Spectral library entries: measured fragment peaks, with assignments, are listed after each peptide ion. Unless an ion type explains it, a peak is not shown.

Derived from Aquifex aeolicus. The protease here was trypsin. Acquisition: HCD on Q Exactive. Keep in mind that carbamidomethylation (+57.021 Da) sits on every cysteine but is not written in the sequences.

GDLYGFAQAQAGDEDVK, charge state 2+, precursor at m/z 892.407
(246.181,3074) <y2>
(249.159,1487) <int LY-CO>
(258.144,1905) <a3>
(277.154,1386) <int LY>
(286.140,7231) <b3>
(368.161,1944) <int YGF>
(439.197,1255) <int YGFA>
(478.228,1245) <a5>
(488.218,2178) <b5-H2O>
(490.253,2902) <y4>
(506.229,1287) <b5>
(662.298,4812) <y6>
(733.337,7618) <y7>
(844.368,2946) <y8-NH3>
(861.395,3838) <y8>
(932.431,9162) <y9>
(1042.480,1343) <y10-H2O>
(1043.472,3610) <y10-NH3>
(1060.493,3444) <y10>
(1131.532,10000) <y11>
(1278.589,3425) <y12>
(1335.621,9584) <y13>
(1498.686,2283) <y14>
Match confidence: 99%

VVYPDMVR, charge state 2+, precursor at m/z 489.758
(171.149,7012) <a2>
(175.119,3274) <y1>
(199.144,3767) <b2>
(213.087,455) <int PD>
(309.157,3252) <y5²⁺>
(390.690,1125) <y6²⁺>
(405.228,2517) <y3>
(520.256,1902) <y4>
(617.308,10000) <y5>
(763.349,462) <y6-NH3>
(780.371,9463) <y6>
(879.437,1205) <y7>
Match confidence: 99%

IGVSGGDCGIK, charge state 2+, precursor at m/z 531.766
(159.112,368) <int VS-CO>
(171.113,2634) <b2>
(187.107,720) <int VS>
(244.129,438) <int GVS>
(260.196,548) <y2>
(270.181,652) <b3>
(317.218,404) <y3>
(397.180,418) <y8²⁺>
(466.220,304) <y10-H2O²⁺>
(477.249,1698) <y4>
(522.763,325) <precursor-H2O²⁺>
(649.300,737) <y6>
(706.318,3748) <y7>
(775.341,454) <y8-H2O>
(793.350,10000) <y8>
(892.417,1733) <y9>
(931.424,327) <y10-H2O>
(949.439,5806) <y10>
Match confidence: 99%

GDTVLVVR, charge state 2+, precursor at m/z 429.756
(158.092,200) <y1-NH3>
(173.056,588) <b2>
(173.129,1522) <int TV-CO>
(175.119,1440) <y1>
(183.113,839) <int TV-H2O>
(185.165,374) <int VL-CO>
(201.123,984) <int TV>
(213.160,406) <int VL>
(256.093,1494) <b3-H2O>
(257.161,613) <y2-NH3>
(274.103,1360) <b3>
(274.187,875) <y2>
(355.160,652) <b4-H2O>
(373.172,191) <b4>
(373.256,2993) <y3>
(392.240,348) <y7-H2O²⁺>
(469.311,249) <y4-NH3>
(486.340,10000) <y4>
(585.408,2559) <y5>
(686.456,1287) <y6>
Match confidence: 99%

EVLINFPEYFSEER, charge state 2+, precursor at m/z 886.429
(175.119,928) <y1>
(199.181,898) <int LI-CO>
(201.123,1897) <a2>
(211.108,567) <b2-H2O>
(227.175,424) <int LI>
(228.134,806) <int IN>
(229.118,4199) <b2>
(262.118,361) <int NF>
(304.163,514) <y2>
(324.192,976) <b3-H2O>
(341.219,852) <int LIN>
(342.202,2952) <b3>
(520.234,540) <y4>
(528.735,597) <y8²⁺>
(667.304,471) <y5>
(698.389,368) <b6-H2O>
(716.401,345) <b6>
(830.365,1262) <y6>
(959.401,516) <y7>
(1056.463,10000) <y8>
(1203.529,2800) <y9>
(1300.547,664) <y10-NH3>
(1317.574,6235) <y10>
(1430.657,1885) <y11>
(1543.741,515) <y12>
Match confidence: 99%

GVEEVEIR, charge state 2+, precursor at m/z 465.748
(157.097,3152) <b2>
(175.119,1854) <y1>
(201.124,629) <int VE-CO>
(229.118,678) <int VE>
(241.082,756) <int EE-H2O>
(258.144,844) <a3>
(258.661,402) <y4²⁺>
(259.092,778) <int EE>
(286.140,405) <b3>
(288.203,3530) <y2>
(340.150,417) <int VEE-H2O>
(358.162,473) <int VEE>
(399.235,464) <y3-H2O>
(417.246,3193) <y3>
(456.740,463) <precursor-H2O²⁺>
(516.314,3584) <y4>
(627.346,734) <y5-H2O>
(645.357,4590) <y5>
(774.400,10000) <y6>
Match confidence: 99%